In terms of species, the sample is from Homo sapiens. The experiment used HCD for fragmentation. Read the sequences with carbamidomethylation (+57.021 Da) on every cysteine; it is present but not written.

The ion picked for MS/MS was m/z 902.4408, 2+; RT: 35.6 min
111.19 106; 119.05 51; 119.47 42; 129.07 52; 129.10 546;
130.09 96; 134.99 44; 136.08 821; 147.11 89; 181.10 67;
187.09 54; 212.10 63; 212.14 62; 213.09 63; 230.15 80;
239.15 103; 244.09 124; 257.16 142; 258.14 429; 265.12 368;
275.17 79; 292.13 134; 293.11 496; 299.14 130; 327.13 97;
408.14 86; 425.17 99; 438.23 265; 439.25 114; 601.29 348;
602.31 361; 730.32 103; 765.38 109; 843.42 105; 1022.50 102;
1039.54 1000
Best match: YEDQTKPVLEYYQK
Confidence: very strong
PTMs: none | Theoretical neutral mass: 1802.8727 Da | Share of listed intensity explained: 83% | Backbone bonds with an ion: 8 of 13 | Source protein: GTP:AMP phosphotransferase AK3, mitochondrial (AK3, Q9UIJ7) | Position in protein: 176-189 | Order not shown by the fragments: Y1-E2, Q4-K6, P7-V8, L9-E10
Matched peaks: 147.11 y1 | 275.17 y2 | 438.23 y3 | 601.29 y4 | 843.42 y6 | 1039.54 y8 | 293.11 b2 | 408.14 b3 | 129.10 y1-H2O | 130.09 y1-NH3 | 257.16 y2-H2O | 258.14 y2-NH3 | 1022.50 y8-NH3 | 265.12 a2 | 212.14 int TK-H2O | 230.15 int TK | 244.09 int DQ | 292.13 int YQ | 299.14 int YY-CO | 327.13 int YY | 439.25 int PVLE | 765.38 int PVLEYY | 136.08 imm Y